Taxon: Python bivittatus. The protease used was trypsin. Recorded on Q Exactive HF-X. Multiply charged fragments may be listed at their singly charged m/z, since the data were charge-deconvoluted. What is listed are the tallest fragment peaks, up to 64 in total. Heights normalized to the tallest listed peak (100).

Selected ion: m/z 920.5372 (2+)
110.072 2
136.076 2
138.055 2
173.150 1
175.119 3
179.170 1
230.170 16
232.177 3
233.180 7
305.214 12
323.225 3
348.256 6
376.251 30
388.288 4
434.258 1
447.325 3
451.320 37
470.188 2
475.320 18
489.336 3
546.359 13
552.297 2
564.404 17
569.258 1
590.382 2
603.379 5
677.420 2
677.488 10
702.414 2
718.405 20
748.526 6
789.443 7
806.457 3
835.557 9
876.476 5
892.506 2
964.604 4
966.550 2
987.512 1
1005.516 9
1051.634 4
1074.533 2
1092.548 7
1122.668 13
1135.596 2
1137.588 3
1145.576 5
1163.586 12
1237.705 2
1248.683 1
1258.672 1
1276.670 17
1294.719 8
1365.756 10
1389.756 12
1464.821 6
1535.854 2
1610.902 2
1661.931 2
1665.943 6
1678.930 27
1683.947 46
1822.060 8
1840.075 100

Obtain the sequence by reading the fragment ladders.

The precursor at m/z 920.5372 with charge 2+ has a neutral mass of 1839.060 Da.

Reading from the C-terminal end, the y series starts at water plus a proton (19.018):
y1 451.320: +432.302 = K(+304.21)
y2 564.404: +113.084 = L/I
y3 677.488: +113.084 = L/I
y4 748.526: +71.038 = A
y5 835.557: +87.031 = S
y6 964.604: +129.047 = E
y7 1051.634: +87.030 = S
y8 1122.668: +71.034 = A
y9 1237.705: +115.037 = D
y10 1294.719: +57.014 = G
y11 1365.756: +71.037 = A
y12 1464.821: +99.065 = V
Final y -> MH+: 375.25 = A with the terminal +304.21

Here is the b series, read from the N-terminus and starting from a proton (1.007):
b1 376.251: +375.244 = A with the terminal +304.21
b2 475.320: +99.069 = V
b3 546.359: +71.039 = A
b4 603.379: +57.020 = G
b5 718.405: +115.026 = D
b6 789.443: +71.038 = A
b7 876.476: +87.033 = S
b8 1005.516: +129.040 = E
b9 1092.548: +87.032 = S
b10 1163.586: +71.038 = A
b11 1276.670: +113.084 = L/I
b12 1389.756: +113.086 = L/I
What remains between the final b ion and the whole peptide (MH+, less water)? 432.30 = K(+304.21)

The matching peptide is [TMTpro]-AVAGDASESALLK[TMTpro]; 1839.060 Da is its calculated mass. Caveat: nothing in these steps tells L from I.

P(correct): 99%
Annotation:
precursor: 1840.075
y1: 451.320
b1: 376.251
b5: 718.405
b2: 475.320
y2: 564.404
b11: 1276.670
y8: 1122.668
b3: 546.359
cleaved tag: 305.214
b12: 1389.756
b10: 1163.586
y3: 677.488
y11: 1365.756
b8: 1005.516
y5: 835.557
y10: 1294.719
b6: 789.443
b9: 1092.548
a1: 348.256
y4: 748.526
y12: 1464.821
b7: 876.476
b10-H2O: 1145.576
b4: 603.379
y7: 1051.634
y6: 964.604
a2: 447.325
y9: 1237.705
a10: 1135.596
b9-H2O: 1074.533
b8-H2O: 987.512
a11: 1248.683